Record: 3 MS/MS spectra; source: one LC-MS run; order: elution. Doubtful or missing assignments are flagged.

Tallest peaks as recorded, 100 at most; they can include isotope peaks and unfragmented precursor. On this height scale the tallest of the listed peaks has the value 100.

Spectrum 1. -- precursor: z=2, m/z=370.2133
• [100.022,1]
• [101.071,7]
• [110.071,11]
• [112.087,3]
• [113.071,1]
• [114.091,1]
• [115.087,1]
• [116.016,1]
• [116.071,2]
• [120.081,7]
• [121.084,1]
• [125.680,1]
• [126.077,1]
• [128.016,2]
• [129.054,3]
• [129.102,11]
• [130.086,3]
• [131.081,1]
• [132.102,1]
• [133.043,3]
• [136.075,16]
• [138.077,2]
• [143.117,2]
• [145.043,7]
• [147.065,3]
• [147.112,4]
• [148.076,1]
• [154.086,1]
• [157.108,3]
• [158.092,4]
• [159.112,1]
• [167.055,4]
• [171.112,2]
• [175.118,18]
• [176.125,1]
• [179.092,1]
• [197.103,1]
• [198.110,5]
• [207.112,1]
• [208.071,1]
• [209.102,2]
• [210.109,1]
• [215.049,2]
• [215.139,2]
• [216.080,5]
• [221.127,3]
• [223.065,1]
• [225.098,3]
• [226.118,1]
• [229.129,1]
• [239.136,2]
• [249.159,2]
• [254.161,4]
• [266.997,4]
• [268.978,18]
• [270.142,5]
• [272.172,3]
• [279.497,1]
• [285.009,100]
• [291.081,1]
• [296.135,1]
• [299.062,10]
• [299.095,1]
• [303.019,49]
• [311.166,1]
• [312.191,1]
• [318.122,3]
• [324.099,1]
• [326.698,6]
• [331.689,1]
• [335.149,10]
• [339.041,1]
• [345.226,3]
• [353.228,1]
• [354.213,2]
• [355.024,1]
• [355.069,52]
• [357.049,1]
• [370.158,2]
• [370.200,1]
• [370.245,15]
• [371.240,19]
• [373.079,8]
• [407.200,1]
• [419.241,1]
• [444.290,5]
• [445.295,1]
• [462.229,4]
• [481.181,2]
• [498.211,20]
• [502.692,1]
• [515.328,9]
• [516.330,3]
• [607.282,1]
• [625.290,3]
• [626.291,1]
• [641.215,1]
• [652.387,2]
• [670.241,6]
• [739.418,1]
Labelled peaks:
y1 +R: 175.118
y3 +VA: 345.226
y4 +V: 444.290
y5 +A: 515.328
y6 +H: 652.387
y6(2+): 326.698
b2 +SH: 225.098
b3 +A: 296.135
y1-H2O: 157.108
y1-NH3: 158.092
y2-NH3: 229.129
a2: 197.103
prec: 739.418
imm H: 110.071
imm R-NH3: 112.087
y4 M+1: 445.295
y5 M+1: 516.330
Candidate: SHAVVAR [0.70]

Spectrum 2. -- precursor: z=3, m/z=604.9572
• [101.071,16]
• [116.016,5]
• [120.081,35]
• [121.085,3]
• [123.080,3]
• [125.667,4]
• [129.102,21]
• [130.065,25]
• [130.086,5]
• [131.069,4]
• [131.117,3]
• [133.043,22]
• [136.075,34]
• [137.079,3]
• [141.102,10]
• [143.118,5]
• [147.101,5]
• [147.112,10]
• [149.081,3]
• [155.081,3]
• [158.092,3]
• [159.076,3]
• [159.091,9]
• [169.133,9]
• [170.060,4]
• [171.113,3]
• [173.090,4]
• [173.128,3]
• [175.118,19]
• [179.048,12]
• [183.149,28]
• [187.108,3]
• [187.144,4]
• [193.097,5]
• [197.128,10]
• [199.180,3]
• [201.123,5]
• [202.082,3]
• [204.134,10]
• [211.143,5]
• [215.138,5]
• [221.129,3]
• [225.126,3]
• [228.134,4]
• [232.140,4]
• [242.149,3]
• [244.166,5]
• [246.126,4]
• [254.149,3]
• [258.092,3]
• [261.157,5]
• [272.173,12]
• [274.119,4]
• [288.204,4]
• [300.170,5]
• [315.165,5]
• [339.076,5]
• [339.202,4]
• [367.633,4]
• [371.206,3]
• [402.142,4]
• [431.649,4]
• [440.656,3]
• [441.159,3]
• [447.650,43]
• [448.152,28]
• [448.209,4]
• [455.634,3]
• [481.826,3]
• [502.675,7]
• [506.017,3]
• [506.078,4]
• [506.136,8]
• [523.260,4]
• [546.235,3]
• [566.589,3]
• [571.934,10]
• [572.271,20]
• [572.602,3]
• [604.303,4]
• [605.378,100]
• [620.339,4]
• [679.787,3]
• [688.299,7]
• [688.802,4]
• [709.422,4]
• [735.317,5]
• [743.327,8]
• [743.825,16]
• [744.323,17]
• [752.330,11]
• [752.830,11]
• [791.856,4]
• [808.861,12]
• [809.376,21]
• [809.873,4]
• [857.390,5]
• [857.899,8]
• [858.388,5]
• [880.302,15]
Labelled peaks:
y1 +K: 147.112
y2 +G: 204.134
y11(2+): 688.299
y12(2+) +Q: 752.330
y13(2+) +L: 808.861
y14(2+) +P: 857.390
y14(3+): 571.934
b2 +VP: 197.128
y1-H2O: 129.102
y1-NH3: 130.086
y2-NH3: 187.108
y3-NH3: 315.165
y11-NH3(2+): 679.787
y12-H2O(2+): 743.327
y12-NH3(2+): 743.825
a2: 169.133
internal-PLQ: 339.202
imm Q: 101.071
imm F: 120.081
imm F M+1: 121.085
y14(3+) M+1: 572.271
y14(3+) M+2: 572.602
y11(2+) M+1: 688.802
y12-NH3(2+) M+1: 744.323
y12(2+) M+1: 752.830
y14(2+) M+1: 857.899
Candidate: VPLQQNFQDNQFQGK with a sodium ion in place of a proton (+21.982 Da); the site is not settled [0.90]
Protein's organism: Homo sapiens

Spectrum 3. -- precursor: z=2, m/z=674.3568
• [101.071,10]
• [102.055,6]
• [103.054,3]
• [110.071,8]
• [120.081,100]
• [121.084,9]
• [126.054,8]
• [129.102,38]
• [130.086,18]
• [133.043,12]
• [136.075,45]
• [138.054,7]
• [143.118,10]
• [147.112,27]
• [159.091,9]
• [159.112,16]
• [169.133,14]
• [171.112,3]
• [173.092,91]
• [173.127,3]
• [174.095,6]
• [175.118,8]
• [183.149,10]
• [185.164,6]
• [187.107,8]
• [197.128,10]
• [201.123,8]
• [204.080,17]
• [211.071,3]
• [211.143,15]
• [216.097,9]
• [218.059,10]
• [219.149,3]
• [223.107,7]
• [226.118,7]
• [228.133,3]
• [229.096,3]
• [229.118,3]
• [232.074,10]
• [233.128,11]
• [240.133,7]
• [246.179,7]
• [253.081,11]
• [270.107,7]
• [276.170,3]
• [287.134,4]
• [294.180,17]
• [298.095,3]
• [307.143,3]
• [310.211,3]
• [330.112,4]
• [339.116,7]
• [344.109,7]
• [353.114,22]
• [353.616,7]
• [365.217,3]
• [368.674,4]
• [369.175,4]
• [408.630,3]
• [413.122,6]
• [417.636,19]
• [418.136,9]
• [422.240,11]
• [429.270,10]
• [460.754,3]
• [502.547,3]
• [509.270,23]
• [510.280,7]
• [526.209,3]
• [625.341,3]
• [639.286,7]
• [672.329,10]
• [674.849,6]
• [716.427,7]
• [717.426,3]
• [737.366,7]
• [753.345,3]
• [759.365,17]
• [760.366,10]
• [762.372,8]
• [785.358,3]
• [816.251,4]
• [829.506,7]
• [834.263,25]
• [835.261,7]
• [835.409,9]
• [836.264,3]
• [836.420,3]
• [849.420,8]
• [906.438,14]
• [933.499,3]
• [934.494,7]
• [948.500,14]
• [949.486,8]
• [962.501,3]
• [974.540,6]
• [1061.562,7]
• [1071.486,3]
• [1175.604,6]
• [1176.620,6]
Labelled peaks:
y2 +PG: 173.092
y3 +N: 287.134
b2 +VP: 197.128
b3 +L: 310.211
b7: 835.409
b8 +L: 948.500
b9 +I: 1061.562
b10 +N: 1175.604
y3-NH3: 270.107
a2: 169.133
imm H: 110.071
imm C(cam): 133.043
y2 M+1: 174.095
Candidate: VPLLHC[+57.0215]DLINPG [0.99]
Share of listed intensity explained: 18%
Protein's organism: Homo sapiens
Peptide ends: one end was not made by the enzyme
Residues the ladder does not order: V1-P2, L4-D7, P11-G12

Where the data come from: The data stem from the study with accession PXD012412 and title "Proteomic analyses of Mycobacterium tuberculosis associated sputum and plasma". Species in the dataset: Mycobacterium tuberculosis and Homo sapiens. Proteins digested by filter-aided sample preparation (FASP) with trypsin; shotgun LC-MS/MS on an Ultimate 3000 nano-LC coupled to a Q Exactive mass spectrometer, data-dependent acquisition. Proteins were cut into peptides with trypsin. Instrument and fragmentation method: Q Exactive, HCD.